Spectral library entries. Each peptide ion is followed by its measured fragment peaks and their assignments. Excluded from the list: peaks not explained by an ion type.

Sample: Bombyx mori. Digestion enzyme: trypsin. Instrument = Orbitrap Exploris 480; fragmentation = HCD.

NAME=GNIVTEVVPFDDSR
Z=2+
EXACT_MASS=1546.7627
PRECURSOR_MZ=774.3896
Product m/z;INTENSITY (%);Annotation
158.0929;9;y1-NH3
172.0723;63;b2
175.1194;52;y1
257.1620;24;a3
262.1527;44;y2
285.1570;61;b3
330.1684;12;int. VTE
377.1773;17;y3
384.2220;10;b4
719.3013;8;y6-NH3
736.3271;100;y6
765.3959;12;precursor-H2O(2+)
765.8825;10;precursor-NH3(2+)
835.3954;54;y7
934.4672;47;y8
1039.5544;14;b10-NH3
1063.5121;32;y9
1164.5573;99;y10
1263.6283;35;y11
1269.6180;10;b12-NH3
1286.6244;26;b12
1373.6688;10;b13
How sure: firm

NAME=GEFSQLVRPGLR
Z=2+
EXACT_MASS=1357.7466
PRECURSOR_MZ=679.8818
Product m/z;INTENSITY (%);Annotation
158.0925;10;y1-NH3
159.0764;15;a2
175.1195;100;y1
187.0709;24;b2
334.1402;14;b3
421.1761;10;b4
425.2520;15;y4-NH3
442.2782;65;y4
469.7986;8;y8(2+)
513.3149;8;y9(2+)
549.2322;8;b5
581.3589;33;y5-NH3
586.8508;78;y10(2+)
644.2971;21;b6-H2O
662.3190;33;b6
670.8794;34;precursor-H2O(2+)
743.3635;25;b7-H2O
793.5078;38;y7-NH3
917.4889;30;b8
921.5737;20;y8-NH3
1008.5984;33;y9-NH3
1071.5690;10;b10
1155.6514;8;y10-NH3
1156.6554;32;a11
1184.6509;27;b11
How sure: firm

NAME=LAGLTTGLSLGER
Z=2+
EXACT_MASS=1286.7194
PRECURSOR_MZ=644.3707
Product m/z;INTENSITY (%);Annotation
143.1184;13;int. GL-CO
157.1339;31;a2
158.0940;3;y1-NH3
171.1132;7;int. GL
175.1200;17;y1
185.1289;35;b2
187.0717;2;int. GE
187.1450;4;int. LT-CO
197.1290;6;int. LT-H2O
201.1241;3;int. LS
214.1567;4;a3
215.1399;5;int. LT
242.1505;68;b3
254.1501;6;int. GLT-H2O
258.1440;6;int. GLS
272.1613;6;int. GLT
304.1597;2;y2
343.1956;4;int. AGLT
344.1563;4;y3-NH3
361.1830;8;y3
438.2708;2;b5-H2O
457.2407;2;y4-NH3
458.2533;3;y9-H2O(2+)
474.2700;6;y4
543.3003;4;y11-H2O(2+)
544.2731;2;y5-NH3
561.3002;20;y5
674.3862;9;y6
731.4065;48;y7
814.4460;4;y8-H2O
832.4544;63;y8
915.4935;4;y9-H2O
933.5032;100;y9
1046.5908;7;y10
1085.6003;3;y11-H2O
1103.6097;43;y11
1174.6427;13;y12
How sure: firm

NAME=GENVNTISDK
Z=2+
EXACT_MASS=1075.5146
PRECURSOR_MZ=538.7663
Product m/z;INTENSITY (%);Annotation
129.1027;100;y1-H2O
130.0868;36;y1-NH3
147.1133;86;y1
159.0769;93;a2
187.0720;75;b2
262.1415;20;y2
283.1045;6;b3-H2O
301.1146;42;b3
328.1654;7;int. NVN
349.1730;74;y3
372.1886;13;a4
400.1851;8;b4
462.2580;26;y4
529.7565;7;precursor-H2O(2+)
563.3060;37;y5
659.3340;17;y6-H2O
660.3259;19;y6-NH3
677.3491;97;y6
759.3913;6;y7-NH3
776.4187;33;y7
873.4341;16;y8-NH3
890.4609;53;y8
How sure: firm

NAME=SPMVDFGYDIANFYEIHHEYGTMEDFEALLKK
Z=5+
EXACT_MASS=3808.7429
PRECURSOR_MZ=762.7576
Product m/z;INTENSITY (%);Annotation
275.2112;25;y2
288.1380;17;a3
316.1319;27;b3
388.2979;19;y3
415.2032;28;b4
530.2269;32;b5
572.4149;21;y5
677.2954;22;b6
701.4676;26;y6
734.3176;42;b7
759.3412;60;precursor-NH3(5+)
837.4247;23;y14(2+)
848.5359;23;y7
897.4101;18;y15-NH3(2+)
945.5372;20;y8-H2O
963.5541;27;y8
974.4650;24;y16(2+)
1012.4087;100;b9
1022.5077;17;y17-NH3(2+)
1092.5966;49;y9
1095.5408;25;y18(2+)
1177.0819;20;y19(2+)
1223.6282;34;y10
How sure: firm

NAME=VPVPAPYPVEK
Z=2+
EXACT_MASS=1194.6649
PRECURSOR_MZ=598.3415
Product m/z;INTENSITY (%);Annotation
129.1026;38;y1-H2O
130.0867;20;y1-NH3
136.0761;34;imm Y
147.1132;34;y1
169.1341;71;a2
197.1290;100;b2
258.1459;6;y2-H2O
266.1516;4;int. PAP
268.1667;3;int. VPA
294.1821;32;int. PVP
296.1977;10;b3
326.1729;8;int. PVE
366.7013;11;y6(2+)
450.7469;12;y8(2+)
457.2449;8;int. PYPV
472.2782;50;y4
586.2875;5;int. PYPVE
625.3391;4;int. PVPAPY
635.3403;7;y5
724.4122;3;b7
732.3950;58;y6
803.4323;12;y7
900.4863;66;y8
999.5524;8;y9
How sure: firm